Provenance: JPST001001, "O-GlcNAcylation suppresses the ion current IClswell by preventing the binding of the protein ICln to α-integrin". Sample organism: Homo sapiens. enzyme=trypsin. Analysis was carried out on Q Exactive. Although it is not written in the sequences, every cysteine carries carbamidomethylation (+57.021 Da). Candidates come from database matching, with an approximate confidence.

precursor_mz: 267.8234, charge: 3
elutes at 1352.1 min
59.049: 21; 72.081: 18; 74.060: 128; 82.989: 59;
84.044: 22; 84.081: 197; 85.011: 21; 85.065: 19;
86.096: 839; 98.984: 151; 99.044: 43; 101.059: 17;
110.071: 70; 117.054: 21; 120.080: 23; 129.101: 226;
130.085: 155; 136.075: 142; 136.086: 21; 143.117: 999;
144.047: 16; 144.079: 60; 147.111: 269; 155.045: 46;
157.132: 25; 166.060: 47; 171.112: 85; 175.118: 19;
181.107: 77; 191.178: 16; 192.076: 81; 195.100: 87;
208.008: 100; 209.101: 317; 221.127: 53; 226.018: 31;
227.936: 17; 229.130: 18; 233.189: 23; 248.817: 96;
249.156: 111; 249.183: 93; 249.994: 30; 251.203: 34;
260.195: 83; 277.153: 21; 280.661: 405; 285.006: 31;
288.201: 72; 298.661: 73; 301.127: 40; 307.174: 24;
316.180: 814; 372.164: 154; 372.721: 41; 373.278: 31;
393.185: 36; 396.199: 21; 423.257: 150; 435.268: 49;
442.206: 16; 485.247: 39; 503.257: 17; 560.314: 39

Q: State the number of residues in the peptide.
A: Its length is 7 residues.

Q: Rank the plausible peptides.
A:
  GLAHYLK, 99%

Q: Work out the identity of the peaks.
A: {"143.117": "a2", "86.096": "L/I immonium", "316.180": "y5 2+", "280.661": "y4 2+", "209.101": "int(AH)", "147.111": "y1", "129.101": "y1-H2O", "84.081": "K-NH3 immonium", "130.085": "y1-NH3", "372.164": "int(AHY)", "423.257": "y3", "136.075": "Y immonium", "74.060": "y1 2+", "249.156": "int(YL-CO)", "248.817": "y6 3+", "171.112": "b2", "260.195": "y2", "181.107": "int(AH-CO)", "110.071": "H immonium", "372.721": "y6 2+", "301.127": "int(HY)", "560.314": "y4", "485.247": "int(LAHY)", "277.153": "int(YL)"}